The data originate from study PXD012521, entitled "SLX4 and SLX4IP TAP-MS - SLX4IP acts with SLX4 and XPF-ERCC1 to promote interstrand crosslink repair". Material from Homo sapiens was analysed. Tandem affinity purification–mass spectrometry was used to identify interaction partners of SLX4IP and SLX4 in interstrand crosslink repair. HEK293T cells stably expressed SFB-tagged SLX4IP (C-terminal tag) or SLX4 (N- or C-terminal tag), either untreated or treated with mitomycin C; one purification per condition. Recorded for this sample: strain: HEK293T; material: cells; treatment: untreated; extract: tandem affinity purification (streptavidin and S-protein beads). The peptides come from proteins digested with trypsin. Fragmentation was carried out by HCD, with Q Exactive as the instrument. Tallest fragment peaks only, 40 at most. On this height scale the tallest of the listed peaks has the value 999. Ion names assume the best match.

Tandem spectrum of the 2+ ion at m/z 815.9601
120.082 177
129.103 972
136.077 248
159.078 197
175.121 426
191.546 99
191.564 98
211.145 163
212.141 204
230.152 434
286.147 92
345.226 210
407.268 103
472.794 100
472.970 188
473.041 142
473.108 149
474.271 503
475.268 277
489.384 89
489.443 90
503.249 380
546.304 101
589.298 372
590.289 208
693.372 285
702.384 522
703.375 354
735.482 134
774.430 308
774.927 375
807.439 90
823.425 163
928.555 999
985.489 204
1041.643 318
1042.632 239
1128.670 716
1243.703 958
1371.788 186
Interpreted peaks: 928.56 = y8 | 1243.70 = y11 | 1128.67 = y10 | 702.38 = y6 | 474.27 = y4 | 230.15 = int(TK) | 175.12 = y1 | 503.25 = b5 | 589.30 = y5 | 703.38 = b7 | 1041.64 = y9 | 1042.63 = b10 | 345.23 = y3 | 590.29 = b6 | 212.14 = int(TK-H2O) | 159.08 = b2 | 1371.79 = y12 | 807.44 = parent-NH3(2+)
Candidate: SATKDSLIIIDELGR (0.99)
Modified residues: none
Formula: C70H123N19O25
Calculated monoisotopic mass: 1629.8938 Da
Precursor mass error: +7.3 ppm
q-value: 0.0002
Source protein: DNA mismatch repair protein Msh2 (MSH2, P43246)
Location: 738-752
Precursor neutral mass: 1629.906 Da
Residues whose order the peaks leave open: S1-A2, L13-G14